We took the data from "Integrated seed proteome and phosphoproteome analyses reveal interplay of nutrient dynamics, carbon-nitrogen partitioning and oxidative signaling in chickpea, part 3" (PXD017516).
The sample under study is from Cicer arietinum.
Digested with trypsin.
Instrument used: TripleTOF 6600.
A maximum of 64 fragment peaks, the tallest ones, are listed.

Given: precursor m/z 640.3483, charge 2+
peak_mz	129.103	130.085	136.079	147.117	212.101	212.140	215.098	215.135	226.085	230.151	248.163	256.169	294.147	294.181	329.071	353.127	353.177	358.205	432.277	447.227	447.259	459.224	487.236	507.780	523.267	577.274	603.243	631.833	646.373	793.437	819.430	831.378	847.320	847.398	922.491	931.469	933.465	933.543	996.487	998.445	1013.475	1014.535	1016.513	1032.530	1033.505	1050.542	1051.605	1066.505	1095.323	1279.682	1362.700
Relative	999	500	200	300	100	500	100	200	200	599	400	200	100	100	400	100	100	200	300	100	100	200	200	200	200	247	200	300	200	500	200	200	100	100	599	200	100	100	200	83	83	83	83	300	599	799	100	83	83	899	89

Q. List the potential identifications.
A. TKQEFVDLATK
Probability correct: 99%

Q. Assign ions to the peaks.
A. 248.16 = y2; 432.28 = y4; 646.37 = y6; 793.44 = y7; 922.49 = y8; 1050.54 = y9; 230.15 = b2; 358.21 = b3; 1032.53 = b9; 129.10 = y1-H2O; 130.09 = y1-NH3; 1033.51 = y9-NH3; 212.14 = b2-H2O; 831.38 = b7-NH3; 1014.54 = b9-H2O; 631.83 = p-NH3^2; 1279.68 = p